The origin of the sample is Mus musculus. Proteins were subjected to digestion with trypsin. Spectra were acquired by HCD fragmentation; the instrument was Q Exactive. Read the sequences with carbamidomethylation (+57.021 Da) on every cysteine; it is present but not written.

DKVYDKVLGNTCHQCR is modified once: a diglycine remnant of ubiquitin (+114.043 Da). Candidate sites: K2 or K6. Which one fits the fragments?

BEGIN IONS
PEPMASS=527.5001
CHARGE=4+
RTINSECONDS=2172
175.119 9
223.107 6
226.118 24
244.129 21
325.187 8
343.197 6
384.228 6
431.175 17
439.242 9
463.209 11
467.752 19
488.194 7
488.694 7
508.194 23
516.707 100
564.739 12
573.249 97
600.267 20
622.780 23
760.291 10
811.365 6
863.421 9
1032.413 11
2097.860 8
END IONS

On the basis of b(2) at 244.129 and b(3) at 343.197, the site that fits is K6, not K2. The modification resides on K6; written in full, DKVYDK[+114.0429]VLGNTCHQCR.

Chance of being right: 99%
Explained peaks: 175.12 y(1), 226.12 b(2)-H2O, 244.13 b(2), 325.19 b(3)-H2O, 343.20 b(3), 431.18 y(6)^2, 463.21 y(3), 488.19 y(7)^2, 488.69 y(7)^2 iso1, 508.19 y(8)-NH3^2, 516.71 y(8)^2, 564.74 y(9)-NH3^2, 573.25 y(9)^2, 600.27 y(4), 622.78 y(10)^2, 760.29 y(5), 863.42 b(6), 1032.41 y(8)